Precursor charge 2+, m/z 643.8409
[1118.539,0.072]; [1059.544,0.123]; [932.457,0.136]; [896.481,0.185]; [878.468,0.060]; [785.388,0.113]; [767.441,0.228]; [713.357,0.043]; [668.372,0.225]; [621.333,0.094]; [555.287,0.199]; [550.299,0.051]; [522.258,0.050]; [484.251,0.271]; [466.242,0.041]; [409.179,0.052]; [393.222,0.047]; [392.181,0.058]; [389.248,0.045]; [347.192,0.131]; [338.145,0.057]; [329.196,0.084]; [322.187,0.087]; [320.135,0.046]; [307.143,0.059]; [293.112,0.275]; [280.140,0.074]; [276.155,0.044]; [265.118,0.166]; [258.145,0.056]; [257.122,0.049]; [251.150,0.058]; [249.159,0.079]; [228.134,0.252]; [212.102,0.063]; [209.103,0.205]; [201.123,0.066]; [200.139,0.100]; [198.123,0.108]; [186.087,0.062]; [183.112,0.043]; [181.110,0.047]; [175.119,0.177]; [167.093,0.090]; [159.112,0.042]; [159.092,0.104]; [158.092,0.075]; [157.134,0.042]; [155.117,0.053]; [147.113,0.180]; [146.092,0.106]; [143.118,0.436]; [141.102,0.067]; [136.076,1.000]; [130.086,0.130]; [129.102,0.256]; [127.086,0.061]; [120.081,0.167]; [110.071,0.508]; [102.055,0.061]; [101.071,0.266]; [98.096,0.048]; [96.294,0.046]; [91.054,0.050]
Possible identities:
1) GGIYEVLAHAEK (prob. 99%)
Precursor error: +0.5 ppm
Share of listed intensity explained: 62%
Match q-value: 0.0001
Neutral mass: 1285.667 Da
Residues whose order the peaks leave open: G1-I3
Peaks accounted for: 147.11 = y1, 276.16 = y2, 347.19 = y3, 484.25 = y4, 555.29 = y5, 668.37 = y6, 767.44 = y7, 896.48 = y8, 1059.54 = y9, 228.13 = b3, 129.10 = y1-H2O, 130.09 = y1-NH3, 258.15 = y2-H2O, 466.24 = y4-H2O, 878.47 = y8-H2O, 200.14 = a3, 181.11 = AH-CO internal, 209.10 = AH internal, 265.12 = YE-CO internal, 280.14 = AHA internal, 293.11 = YE internal, 320.14 = HAE-H2O internal, 322.19 = LAH internal, 338.15 = HAE internal, 392.18 = YEV internal, 393.22 = LAHA internal, 409.18 = AHAE internal, 102.06 = immonium E, 110.07 = immonium H, 136.08 = immonium Y

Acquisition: The sample was taken from Escherichia coli. The peptides result from digestion with trypsin. Acquisition details: instrument Q Exactive, fragmentation HCD.